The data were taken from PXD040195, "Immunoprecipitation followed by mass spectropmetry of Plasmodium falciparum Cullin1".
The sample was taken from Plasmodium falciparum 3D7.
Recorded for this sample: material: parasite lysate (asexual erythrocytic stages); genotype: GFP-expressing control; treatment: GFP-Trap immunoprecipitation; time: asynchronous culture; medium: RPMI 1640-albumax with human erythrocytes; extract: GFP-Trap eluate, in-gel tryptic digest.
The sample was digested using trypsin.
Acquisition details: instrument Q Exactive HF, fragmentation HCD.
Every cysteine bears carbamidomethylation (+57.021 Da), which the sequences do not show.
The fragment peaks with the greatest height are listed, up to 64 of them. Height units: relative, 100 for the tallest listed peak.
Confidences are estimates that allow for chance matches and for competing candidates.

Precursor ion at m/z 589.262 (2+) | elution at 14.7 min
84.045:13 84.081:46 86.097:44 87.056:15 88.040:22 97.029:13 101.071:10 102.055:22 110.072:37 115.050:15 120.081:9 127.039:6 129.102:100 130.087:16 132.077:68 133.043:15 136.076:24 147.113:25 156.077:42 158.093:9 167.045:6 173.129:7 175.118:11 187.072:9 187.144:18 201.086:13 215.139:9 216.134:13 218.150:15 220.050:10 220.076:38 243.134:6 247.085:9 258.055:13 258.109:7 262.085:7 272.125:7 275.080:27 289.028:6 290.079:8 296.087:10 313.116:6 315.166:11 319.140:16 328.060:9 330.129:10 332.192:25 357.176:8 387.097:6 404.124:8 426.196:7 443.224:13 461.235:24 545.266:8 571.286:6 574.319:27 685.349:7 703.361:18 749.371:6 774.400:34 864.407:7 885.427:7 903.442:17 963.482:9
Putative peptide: NCEAEIENAK
Confidence in the match: 0.99
Modifications: only the fixed ones
Explained intensity: 53%
Bond coverage: 8 of 9
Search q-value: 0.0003
Protein match: 26S proteasome regulatory subunit RPN9, putative (PF3D7_1030500, Q8IJA0)
Residues: 140-149
Species: Plasmodium falciparum
Precursor neutral mass: 1176.509 Da
Order not fixed by the main ion series: N1-C2
Ions assigned:
84.05 imm(E-H2O)
84.08 imm(K-NH3)
86.10 imm(L/I)
87.06 a1
102.06 imm(E)
129.10 y1-H2O
130.09 y1-NH3
133.04 imm(C(cam))
147.11 y1
218.15 y2
247.09 a2
258.06 b2-NH3
275.08 b2
315.17 y3-NH3
330.13 int(EAE)
332.19 y3
357.18 int(IEN)
387.10 b3-NH3
404.12 b3
443.22 y4-H2O
461.24 y4
574.32 y5
685.35 y6-H2O
703.36 y6
774.40 y7
885.43 y8-H2O
903.44 y8